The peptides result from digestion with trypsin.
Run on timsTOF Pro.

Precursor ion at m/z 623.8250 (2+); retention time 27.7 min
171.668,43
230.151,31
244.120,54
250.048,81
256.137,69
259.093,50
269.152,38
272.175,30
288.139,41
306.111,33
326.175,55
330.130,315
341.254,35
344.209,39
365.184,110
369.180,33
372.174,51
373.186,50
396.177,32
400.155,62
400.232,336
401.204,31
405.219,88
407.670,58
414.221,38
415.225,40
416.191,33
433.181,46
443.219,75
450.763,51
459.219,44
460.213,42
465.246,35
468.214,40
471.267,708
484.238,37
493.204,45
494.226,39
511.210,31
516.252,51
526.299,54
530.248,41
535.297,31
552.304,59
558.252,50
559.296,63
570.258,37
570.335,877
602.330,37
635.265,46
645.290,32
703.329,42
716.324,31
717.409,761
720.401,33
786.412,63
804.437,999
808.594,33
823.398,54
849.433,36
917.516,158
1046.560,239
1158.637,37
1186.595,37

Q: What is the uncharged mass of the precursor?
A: 1245.635 Da = 2 × (m/z − 1.00728).

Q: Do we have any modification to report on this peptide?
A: Modifications to report: none.

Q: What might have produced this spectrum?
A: AEELSFVAGAPR
Confidence: 99%

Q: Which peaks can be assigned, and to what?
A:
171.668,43 n/a
230.151,31 n/a
244.120,54 n/a
250.048,81 n/a
256.137,69 n/a
259.093,50 internal-EE
269.152,38 n/a
272.175,30 y2
288.139,41 n/a
306.111,33 n/a
326.175,55 n/a
330.130,315 b3
341.254,35 n/a
344.209,39 n/a
365.184,110 n/a
369.180,33 n/a
372.174,51 internal-EEL
373.186,50 n/a
396.177,32 n/a
400.155,62 n/a
400.232,336 y4
401.204,31 n/a
405.219,88 n/a
407.670,58 n/a
414.221,38 n/a
415.225,40 n/a
416.191,33 n/a
433.181,46 n/a
443.219,75 b4
450.763,51 n/a
459.219,44 n/a
460.213,42 n/a
465.246,35 n/a
468.214,40 n/a
471.267,708 y5
484.238,37 n/a
493.204,45 n/a
494.226,39 n/a
511.210,31 n/a
516.252,51 n/a
526.299,54 n/a
530.248,41 b5
535.297,31 n/a
552.304,59 n/a
558.252,50 n/a
559.296,63 n/a
570.258,37 n/a
570.335,877 y6
602.330,37 n/a
635.265,46 n/a
645.290,32 n/a
703.329,42 n/a
716.324,31 n/a
717.409,761 y7
720.401,33 n/a
786.412,63 y8-H2O
804.437,999 y8
808.594,33 n/a
823.398,54 n/a
849.433,36 n/a
917.516,158 y9
1046.560,239 y10
1158.637,37 n/a
1186.595,37 n/a

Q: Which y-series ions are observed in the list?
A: y2, y4, y5, y6, y7, y8, y9 and y10.

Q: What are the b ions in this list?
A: b3, b4 and b5.

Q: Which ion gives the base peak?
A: mz=804.437; ion=y8; description=the last 8 residues (SFVAGAPR), charge 1+

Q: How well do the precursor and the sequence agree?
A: +0.1 ppm, based on a calculated m/z of 623.8250.